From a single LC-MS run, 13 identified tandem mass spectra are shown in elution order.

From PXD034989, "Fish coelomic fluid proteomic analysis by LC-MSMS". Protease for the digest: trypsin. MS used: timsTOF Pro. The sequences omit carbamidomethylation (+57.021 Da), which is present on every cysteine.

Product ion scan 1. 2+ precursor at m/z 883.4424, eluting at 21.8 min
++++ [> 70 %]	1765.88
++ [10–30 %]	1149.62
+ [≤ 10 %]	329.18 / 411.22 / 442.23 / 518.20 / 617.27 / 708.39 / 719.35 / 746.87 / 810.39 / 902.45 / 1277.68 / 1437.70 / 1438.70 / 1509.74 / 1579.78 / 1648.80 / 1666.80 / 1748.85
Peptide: VSAACQPESKPSIYTK
Certainty: confident, 99%
Peak identities:
411.22	y3 +YTK
708.39	y6 +PSI
1149.62	y10
1277.68	y11 +Q
1437.70	y12 +C
719.35	y12++
1579.78	y14 +AA
1666.80	y15 +S
329.18	b4
617.27	b6 +CQ
810.39	b15++
1648.80	y15-H2O
1765.88	precursor
442.23	PESK internal
1438.70	y12 isotope

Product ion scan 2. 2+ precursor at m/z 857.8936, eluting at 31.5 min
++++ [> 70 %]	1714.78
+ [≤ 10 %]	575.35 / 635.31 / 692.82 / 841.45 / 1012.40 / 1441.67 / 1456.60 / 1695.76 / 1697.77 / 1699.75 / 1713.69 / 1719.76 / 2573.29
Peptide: SWGDGGDGAAHETIVSR
Certainty: probable, 90%
Peak identities:
575.35	y5
841.45	y7 +HE
635.31	y13++
692.82	y14++ +D
1441.67	y15 +G
1714.78	precursor

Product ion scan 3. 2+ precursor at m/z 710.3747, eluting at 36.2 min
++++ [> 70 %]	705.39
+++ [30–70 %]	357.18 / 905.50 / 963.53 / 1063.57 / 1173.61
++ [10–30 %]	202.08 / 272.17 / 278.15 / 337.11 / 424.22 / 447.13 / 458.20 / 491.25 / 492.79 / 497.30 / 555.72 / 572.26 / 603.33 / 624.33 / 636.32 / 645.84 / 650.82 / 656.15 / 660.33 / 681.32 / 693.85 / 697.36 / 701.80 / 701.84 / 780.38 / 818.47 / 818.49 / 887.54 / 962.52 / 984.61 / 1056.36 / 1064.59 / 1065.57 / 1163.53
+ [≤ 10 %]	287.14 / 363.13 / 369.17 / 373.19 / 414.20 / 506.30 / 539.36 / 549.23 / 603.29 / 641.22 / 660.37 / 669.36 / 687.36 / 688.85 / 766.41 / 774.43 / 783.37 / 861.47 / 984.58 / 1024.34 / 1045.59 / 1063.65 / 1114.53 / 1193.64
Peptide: LDQTGSLTITNTR
Certainty: confident, 99%
Peak identities:
491.25	y4
705.39	y6 +TI
818.47	y7 +L
905.50	y8 +S
962.52	y9 +G
1063.57	y10 +T
357.18	b3 +LDQ
1173.61	y11-H2O
287.14	QTG internal

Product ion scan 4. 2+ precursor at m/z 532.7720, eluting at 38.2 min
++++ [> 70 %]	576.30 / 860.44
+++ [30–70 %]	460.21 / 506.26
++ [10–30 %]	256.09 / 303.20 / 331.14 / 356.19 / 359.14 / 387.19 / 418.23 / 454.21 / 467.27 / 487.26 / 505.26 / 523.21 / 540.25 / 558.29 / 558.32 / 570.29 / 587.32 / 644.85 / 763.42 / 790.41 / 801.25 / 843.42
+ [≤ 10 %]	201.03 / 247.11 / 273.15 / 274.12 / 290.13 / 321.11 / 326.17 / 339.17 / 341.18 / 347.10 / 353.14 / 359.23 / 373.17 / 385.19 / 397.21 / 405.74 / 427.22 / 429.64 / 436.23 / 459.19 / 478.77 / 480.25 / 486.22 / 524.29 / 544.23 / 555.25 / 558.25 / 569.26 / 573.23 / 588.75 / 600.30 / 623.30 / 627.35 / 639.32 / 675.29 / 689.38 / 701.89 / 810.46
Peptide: GFGNIASDVGK
Certainty: confident, 99%
Peak identities:
303.20	y3 +VGK
418.23	y4 +D
505.26	y5 +S
576.30	y6 +A
689.38	y7 +I
860.44	y9 +GN
487.26	y5-H2O
558.29	y6-H2O
843.42	y9-NH3
356.19	GNIA internal
373.17	ASDV internal
387.19	IASD internal

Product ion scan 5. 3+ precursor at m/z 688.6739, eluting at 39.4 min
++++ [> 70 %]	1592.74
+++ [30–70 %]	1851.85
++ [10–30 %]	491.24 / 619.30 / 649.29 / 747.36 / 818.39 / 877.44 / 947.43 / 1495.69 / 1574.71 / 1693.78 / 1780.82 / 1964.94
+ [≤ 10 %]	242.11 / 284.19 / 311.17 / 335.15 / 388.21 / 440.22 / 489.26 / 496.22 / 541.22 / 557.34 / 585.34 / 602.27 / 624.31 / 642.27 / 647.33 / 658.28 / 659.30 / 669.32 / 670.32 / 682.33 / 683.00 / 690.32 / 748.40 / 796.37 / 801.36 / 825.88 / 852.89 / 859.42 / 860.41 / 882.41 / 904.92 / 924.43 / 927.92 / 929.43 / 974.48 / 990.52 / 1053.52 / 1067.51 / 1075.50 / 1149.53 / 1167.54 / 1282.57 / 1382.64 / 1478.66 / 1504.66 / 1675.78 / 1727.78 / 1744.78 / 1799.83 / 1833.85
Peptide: VLASTPNVDDKQFCTGPSK
Certainty: confident, 99%
Peak identities:
388.21	y4
489.26	y5 +T
649.29	y6 +C
796.37	y7 +F
924.43	y8 +Q
1167.54	y10 +DK
1282.57	y11 +D
1495.69	y13 +NV
1592.74	y14 +P
1693.78	y15 +T
1780.82	y16 +S
1851.85	y17 +A
1964.94	y18 +L
284.19	b3 +VLA
1149.53	y10-H2O
682.33	y12-H2O++
1478.66	y13-NH3
1574.71	y14-H2O
1675.78	y15-H2O
882.41	y16-NH3++
1833.85	y17-H2O
974.48	y18-NH3++
683.00	precursor-NH3+++
242.11	GPS internal
311.17	PNV internal
541.22	PNVDD internal
669.32	PNVDDK internal
Probably mixed in: KTQNIYELQEAGAQGVCR, charge 3, m/z 689.01; its peaks: y2 335.15, y4 491.24, b5 585.34, y5 619.30, y7 747.36, b6 748.40, y8 818.39, b7 877.44, y9 947.43, b8 990.52, y10 1075.50

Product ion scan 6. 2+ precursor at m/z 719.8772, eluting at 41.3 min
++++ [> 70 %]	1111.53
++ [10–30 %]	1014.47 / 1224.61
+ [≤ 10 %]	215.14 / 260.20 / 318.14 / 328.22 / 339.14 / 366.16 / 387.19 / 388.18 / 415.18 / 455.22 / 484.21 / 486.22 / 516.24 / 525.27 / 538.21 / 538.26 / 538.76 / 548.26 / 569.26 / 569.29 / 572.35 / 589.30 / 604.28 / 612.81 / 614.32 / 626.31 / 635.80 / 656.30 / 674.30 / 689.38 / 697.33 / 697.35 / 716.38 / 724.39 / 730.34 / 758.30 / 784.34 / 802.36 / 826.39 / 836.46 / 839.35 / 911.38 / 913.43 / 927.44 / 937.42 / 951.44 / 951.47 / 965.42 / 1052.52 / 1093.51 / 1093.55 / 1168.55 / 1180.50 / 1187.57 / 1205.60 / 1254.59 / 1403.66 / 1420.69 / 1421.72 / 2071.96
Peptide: TLLPSTEATSQYK
Certainty: confident, 99%
Peak identities:
525.27	y4
626.31	y5 +T
697.35	y6 +A
826.39	y7 +E
927.44	y8 +T
1014.47	y9 +S
1111.53	y10 +P
1224.61	y11 +L
612.81	y11++
215.14	b2 +TL
328.22	b3 +L
455.22	y8-H2O++
1093.51	y10-H2O
724.39	b7-H2O
388.18	ATSQ internal
415.18	PSTE internal
486.22	PSTEA internal

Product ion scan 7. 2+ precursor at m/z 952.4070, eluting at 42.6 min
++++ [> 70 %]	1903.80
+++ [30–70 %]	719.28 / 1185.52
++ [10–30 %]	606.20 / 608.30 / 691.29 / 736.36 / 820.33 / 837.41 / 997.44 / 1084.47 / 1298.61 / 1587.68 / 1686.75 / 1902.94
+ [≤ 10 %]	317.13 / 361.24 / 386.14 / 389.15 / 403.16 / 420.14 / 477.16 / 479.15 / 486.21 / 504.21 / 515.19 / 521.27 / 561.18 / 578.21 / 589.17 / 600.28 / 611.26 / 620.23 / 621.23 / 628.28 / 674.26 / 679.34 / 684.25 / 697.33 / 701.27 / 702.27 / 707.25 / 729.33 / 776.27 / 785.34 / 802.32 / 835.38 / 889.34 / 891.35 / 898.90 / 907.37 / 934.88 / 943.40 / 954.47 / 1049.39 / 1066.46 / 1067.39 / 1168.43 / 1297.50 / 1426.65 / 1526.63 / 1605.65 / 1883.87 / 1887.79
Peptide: GCVCEITSCTGASCLTK
Certainty: confident, 99%
Peak identities:
361.24	y3 +LTK
521.27	y4 +C
608.30	y5 +S
679.34	y6 +A
736.36	y7 +G
837.41	y8 +T
997.44	y9 +C
1084.47	y10 +S
1185.52	y11 +T
1298.61	y12 +I
1587.68	y14 +CE
1686.75	y15 +V
317.13	b3 +GCV
477.16	b4 +C
606.20	b5 +E
719.28	b6 +I
820.33	b7 +T
907.37	b8 +S
1067.39	b9 +C
1168.43	b10 +T
1066.46	y10-H2O
785.34	y14-H2O++
835.38	y15-NH3++
701.27	b6-H2O
802.32	b7-H2O
889.34	b8-H2O
1049.39	b9-H2O
691.29	a6
943.40	precursor-H2O++
1903.80	precursor
389.15	VCE internal
403.16	CEI internal
420.14	CVC internal
504.21	CEIT internal

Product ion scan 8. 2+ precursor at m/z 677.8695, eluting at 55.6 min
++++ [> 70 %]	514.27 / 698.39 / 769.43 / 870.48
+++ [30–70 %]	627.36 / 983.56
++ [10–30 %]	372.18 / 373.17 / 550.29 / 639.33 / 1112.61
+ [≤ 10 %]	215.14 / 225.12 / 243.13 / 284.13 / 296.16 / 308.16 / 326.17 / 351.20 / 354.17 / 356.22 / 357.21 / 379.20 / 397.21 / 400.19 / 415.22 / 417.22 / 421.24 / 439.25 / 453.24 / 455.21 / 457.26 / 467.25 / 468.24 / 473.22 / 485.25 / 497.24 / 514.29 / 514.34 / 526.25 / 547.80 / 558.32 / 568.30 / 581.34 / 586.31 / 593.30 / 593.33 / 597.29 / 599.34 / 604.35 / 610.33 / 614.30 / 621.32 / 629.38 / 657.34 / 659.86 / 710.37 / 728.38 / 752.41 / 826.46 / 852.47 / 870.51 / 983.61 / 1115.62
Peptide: EIELTAALPNQR
Certainty: confident, 99%
Peak identities:
417.22	y3 +NQR
514.27	y4 +P
627.36	y5 +L
698.39	y6 +A
769.43	y7 +A
870.48	y8 +T
983.56	y9 +L
1112.61	y10 +E
243.13	b2 +EI
372.18	b3 +E
485.25	b4 +L
586.31	b5 +T
657.34	b6 +A
728.38	b7 +A
400.19	y3-NH3
497.24	y4-NH3
610.33	y5-NH3
852.47	y8-H2O
547.80	y10-H2O++
604.35	y11-H2O++
225.12	b2-H2O
354.17	b3-H2O
467.25	b4-H2O
568.30	b5-H2O
639.33	b6-H2O
710.37	b7-H2O
215.14	a2
558.32	a5
356.22	IEL internal
357.21	LTAA internal
415.22	ELTA internal
453.24	LPNQ internal

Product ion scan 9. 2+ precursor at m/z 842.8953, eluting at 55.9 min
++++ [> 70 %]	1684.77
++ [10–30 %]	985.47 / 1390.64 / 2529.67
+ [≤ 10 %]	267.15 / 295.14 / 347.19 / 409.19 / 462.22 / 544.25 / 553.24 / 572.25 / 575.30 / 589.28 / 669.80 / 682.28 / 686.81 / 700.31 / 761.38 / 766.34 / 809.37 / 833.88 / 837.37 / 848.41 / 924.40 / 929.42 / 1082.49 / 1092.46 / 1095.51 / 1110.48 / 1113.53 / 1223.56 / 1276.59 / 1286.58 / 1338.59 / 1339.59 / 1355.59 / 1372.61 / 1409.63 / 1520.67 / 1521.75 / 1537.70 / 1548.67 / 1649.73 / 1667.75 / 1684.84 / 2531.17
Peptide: FFNYQHSWIDAEK
Certainty: confident, 99%
Peak identities:
347.19	y3 +AEK
462.22	y4 +D
575.30	y5 +I
761.38	y6 +W
848.41	y7 +S
985.47	y8 +H
1113.53	y9 +Q
1276.59	y10 +Y
1390.64	y11 +N
1537.70	y12 +F
295.14	b2 +FF
409.19	b3 +N
572.25	b4 +Y
700.31	b5 +Q
837.37	b6 +H
924.40	b7 +S
1110.48	b8 +W
1223.56	b9 +I
1338.59	b10 +D
669.80	b10++
1409.63	b11 +A
686.81	y11-H2O++
1092.46	b8-H2O
267.15	a2
544.25	a4
809.37	a6
1082.49	a8
833.88	precursor-H2O++
1684.77	precursor
553.24	FNYQ internal
1339.59	b10 isotope

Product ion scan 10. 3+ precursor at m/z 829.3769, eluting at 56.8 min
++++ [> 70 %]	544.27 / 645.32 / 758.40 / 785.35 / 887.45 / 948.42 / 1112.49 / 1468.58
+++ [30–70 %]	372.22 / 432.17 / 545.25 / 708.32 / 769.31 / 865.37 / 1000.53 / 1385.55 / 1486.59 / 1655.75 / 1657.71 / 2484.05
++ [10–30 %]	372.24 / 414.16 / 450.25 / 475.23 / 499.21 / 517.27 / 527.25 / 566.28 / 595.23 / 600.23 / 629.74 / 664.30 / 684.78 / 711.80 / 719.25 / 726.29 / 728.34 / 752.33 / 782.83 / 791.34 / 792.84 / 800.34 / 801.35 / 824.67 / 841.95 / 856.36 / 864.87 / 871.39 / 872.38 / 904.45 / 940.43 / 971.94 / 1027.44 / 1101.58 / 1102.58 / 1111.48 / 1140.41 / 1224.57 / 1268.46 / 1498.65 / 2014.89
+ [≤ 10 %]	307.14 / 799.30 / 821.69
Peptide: DKM[Oxidation]NTYDTGDEVTLEITGDPGAK
Certainty: probable, 90%
Peak identities:
372.22	y4
544.27	y6 +GD
645.32	y7 +T
758.40	y8 +I
887.45	y9 +E
1000.53	y10 +L
1101.58	y11 +T
769.31	b6
1385.55	b12
1486.59	b13 +T
800.34	b14++ +L
864.87	b15++ +E
971.94	b17++ +IT
527.25	y6-NH3
1140.41	b10-NH3
1268.46	b11-H2O
684.78	b12-NH3++
1468.58	b13-H2O
791.34	b14-H2O++
856.36	b15-NH3++
1102.58	y11 isotope
Probably mixed in: ASSGEIYYGYDGAFR, charge 2, m/z 828.37; its peaks: y4 450.25, b6 545.25, b7 708.32, y6 728.34, y7 785.35, b8 871.39, y8 948.42, y9 1111.48, y10 1224.57

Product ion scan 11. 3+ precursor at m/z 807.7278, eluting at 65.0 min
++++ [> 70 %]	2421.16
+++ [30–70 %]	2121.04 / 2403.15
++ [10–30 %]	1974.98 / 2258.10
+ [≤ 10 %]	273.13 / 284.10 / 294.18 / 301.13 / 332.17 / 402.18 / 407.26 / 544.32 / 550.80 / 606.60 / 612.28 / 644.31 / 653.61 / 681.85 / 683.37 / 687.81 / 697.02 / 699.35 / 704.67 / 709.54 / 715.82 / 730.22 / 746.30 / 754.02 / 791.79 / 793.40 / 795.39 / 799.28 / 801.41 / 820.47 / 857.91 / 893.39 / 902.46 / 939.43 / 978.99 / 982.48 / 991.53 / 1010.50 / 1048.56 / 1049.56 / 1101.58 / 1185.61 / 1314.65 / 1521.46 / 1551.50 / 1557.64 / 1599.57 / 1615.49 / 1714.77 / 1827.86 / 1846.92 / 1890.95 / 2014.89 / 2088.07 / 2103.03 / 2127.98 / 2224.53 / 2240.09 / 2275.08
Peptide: YHTESQFLTEHGGNLYHLFK
Certainty: confident, 99%
Peak identities:
294.18	y2 +FK
407.26	y3 +L
544.32	y4 +H
820.47	y6 +LY
991.53	y8 +GN
1048.56	y9 +G
1185.61	y10 +H
1314.65	y11 +E
902.46	y15++
1890.95	y16 +S
1010.50	y17++ +E
2121.04	y18 +T
2258.10	y19 +H
301.13	b2 +YH
402.18	b3 +T
746.30	b6 +ESQ
893.39	b7 +F
715.82	b12++
1714.77	b15 +GNL
857.91	b15++
939.43	b16++ +Y
2014.89	b17 +H
2127.98	b18 +L
2275.08	b19 +F
699.35	y12-H2O++
2103.03	y18-H2O
2240.09	y19-H2O
273.13	a2
2421.16	precursor
1049.56	y9 isotope

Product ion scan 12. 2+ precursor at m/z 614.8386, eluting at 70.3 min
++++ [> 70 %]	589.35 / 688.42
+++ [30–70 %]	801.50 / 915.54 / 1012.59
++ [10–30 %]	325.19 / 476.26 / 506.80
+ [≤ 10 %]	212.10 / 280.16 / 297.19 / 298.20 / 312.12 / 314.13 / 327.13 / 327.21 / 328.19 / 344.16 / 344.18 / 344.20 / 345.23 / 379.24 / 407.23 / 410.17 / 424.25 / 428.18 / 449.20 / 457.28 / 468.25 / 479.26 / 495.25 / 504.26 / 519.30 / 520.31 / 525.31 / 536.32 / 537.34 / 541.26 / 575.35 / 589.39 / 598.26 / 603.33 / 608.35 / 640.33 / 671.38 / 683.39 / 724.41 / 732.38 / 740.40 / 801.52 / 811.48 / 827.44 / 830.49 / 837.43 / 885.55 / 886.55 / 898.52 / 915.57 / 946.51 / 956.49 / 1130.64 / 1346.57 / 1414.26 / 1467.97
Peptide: TDPNIVLMLGR
Certainty: confident, 99%
Peak identities:
345.23	y3 +LGR
476.26	y4 +M
589.35	y5 +L
688.42	y6 +V
801.50	y7 +I
915.54	y8 +N
1012.59	y9 +P
506.80	y9++
314.13	b3 +TDP
541.26	b5 +NI
640.33	b6 +V
328.19	y3-NH3
898.52	y8-NH3
410.17	b4-H2O
325.19	PNI internal
327.13	DPN internal
344.20	VLM internal
424.25	PNIV internal
457.28	IVLM internal

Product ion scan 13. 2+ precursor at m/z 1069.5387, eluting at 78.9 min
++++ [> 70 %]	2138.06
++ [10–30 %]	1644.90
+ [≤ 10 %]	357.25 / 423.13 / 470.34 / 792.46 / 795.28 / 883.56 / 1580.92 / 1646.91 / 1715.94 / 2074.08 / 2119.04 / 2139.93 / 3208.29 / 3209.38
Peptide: FCDAPGM[Oxidation]IM[Oxidation]VTAGSVVLPLK
Certainty: probable, 90%
Peak identities:
357.25	y3 +PLK
470.34	y4 +L
883.56	y9
1644.90	y16
1715.94	y17 +A
423.13	b3 +FCD
795.28	b7
2138.06	precursor